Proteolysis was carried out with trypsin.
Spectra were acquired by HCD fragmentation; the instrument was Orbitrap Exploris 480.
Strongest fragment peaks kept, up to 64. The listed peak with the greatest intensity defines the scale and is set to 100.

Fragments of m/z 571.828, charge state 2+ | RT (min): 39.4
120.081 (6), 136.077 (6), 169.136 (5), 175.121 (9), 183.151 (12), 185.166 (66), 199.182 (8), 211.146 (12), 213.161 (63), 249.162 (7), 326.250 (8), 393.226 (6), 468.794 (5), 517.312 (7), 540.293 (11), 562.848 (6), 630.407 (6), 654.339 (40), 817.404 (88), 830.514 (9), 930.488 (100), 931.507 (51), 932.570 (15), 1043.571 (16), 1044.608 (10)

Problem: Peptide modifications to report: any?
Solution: Negative.

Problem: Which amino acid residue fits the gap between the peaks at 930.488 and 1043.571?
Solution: Measured gap 113.083 versus residue mass 113.084: a match to leucine or isoleucine (L/I).

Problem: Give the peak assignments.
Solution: 175.121 -> y1 +R, 393.226 -> y3 +FA, 540.293 -> y4 +F, 654.339 -> y5 +N, 817.404 -> y6 +Y, 930.488 -> y7 +L, 1043.571 -> y8 +L, 213.161 -> b2 +VL, 326.250 -> b3 +L, 185.166 -> a2, 120.081 -> immonium F, 136.077 -> immonium Y

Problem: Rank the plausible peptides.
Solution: VLLYNFFAR
Confidence: very high